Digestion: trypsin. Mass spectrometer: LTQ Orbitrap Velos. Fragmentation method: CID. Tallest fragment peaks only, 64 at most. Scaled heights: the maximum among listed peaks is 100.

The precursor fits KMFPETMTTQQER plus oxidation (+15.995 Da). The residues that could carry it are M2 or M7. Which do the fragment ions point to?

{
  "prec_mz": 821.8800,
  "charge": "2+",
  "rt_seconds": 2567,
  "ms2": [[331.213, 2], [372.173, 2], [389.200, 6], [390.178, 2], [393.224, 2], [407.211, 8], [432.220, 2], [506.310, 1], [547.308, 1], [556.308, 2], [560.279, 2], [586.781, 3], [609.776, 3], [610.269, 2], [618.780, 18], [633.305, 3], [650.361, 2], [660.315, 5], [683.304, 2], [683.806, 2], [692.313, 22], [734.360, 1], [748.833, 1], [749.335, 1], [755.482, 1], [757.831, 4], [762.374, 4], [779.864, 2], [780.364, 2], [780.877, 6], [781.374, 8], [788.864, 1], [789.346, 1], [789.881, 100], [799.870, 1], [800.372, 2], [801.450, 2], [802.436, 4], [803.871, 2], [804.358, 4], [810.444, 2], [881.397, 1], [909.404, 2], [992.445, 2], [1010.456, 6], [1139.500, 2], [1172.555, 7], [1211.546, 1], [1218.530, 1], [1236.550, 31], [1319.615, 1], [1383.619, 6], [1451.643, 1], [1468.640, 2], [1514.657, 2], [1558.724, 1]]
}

Putting the modification on M7 matches y10^2 at 618.780, y11^2 at 692.313 and y10 at 1236.550; putting it on M2 does not. The modified site is M7, giving KMFPETM(+15.99)TTQQER.

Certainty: firm, 99%
Matched peaks: 389.200 is b3-H2O, 407.211 is b3, 432.220 is y3, 560.279 is y4, 586.781 is y10-CH4SO^2, 609.776 is y10-H2O^2, 610.269 is y10-NH3^2, 618.780 is y10^2, 633.305 is b5, 660.315 is y11-CH4SO^2, 683.304 is y11-H2O^2, 683.806 is y11-NH3^2, 692.313 is y11^2, 734.360 is b6, 748.833 is y12-H2O^2, 749.335 is y12-H2O^2 isotope, 757.831 is y12^2, 762.374 is y6, 789.881 is p-CH4SO^2, 881.397 is b7, 909.404 is y7, 992.445 is y8-H2O, 1010.456 is y8, 1139.500 is y9, 1172.555 is y10-CH4SO, 1211.546 is b10, 1218.530 is y10-H2O, 1236.550 is y10, 1319.615 is y11-CH4SO, 1383.619 is y11, 1468.640 is b12, 1514.657 is y12